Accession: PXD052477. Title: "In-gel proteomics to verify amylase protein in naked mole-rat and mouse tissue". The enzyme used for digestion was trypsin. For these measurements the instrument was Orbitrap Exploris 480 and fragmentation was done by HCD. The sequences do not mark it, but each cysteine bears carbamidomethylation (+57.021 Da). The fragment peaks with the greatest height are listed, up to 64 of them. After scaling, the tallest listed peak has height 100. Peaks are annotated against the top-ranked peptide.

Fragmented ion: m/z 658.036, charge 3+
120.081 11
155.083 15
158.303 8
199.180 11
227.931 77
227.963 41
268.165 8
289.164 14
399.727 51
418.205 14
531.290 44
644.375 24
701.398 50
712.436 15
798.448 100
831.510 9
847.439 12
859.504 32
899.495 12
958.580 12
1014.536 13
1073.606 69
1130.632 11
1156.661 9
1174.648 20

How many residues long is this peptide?
Length: 17 residues.

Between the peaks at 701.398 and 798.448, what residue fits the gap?
Peak-to-peak difference 97.050; matches proline (P), residue mass 97.053.

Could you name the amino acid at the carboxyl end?
Arginine (R).

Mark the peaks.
{"y2": 289.164, "y3": 418.205, "y4": 531.290, "y5": 644.375, "y6": 701.398, "y7": 798.448, "y7^2": 399.727, "y8": 899.495, "b6": 712.436, "b7": 859.504, "b8": 958.580, "b9": 1073.606, "b10": 1174.648, "a2": 199.180, "a7": 831.510, "internal PG": 155.083, "internal PGI": 268.165, "F immonium": 120.081}

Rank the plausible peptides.
#1 LLERVTFVDTPGIIENR [0.99]

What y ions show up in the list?
y2, y3, y4, y5, y6, y7 and y8.

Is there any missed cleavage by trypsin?
Yes, 1; the enzyme did not cut after R4.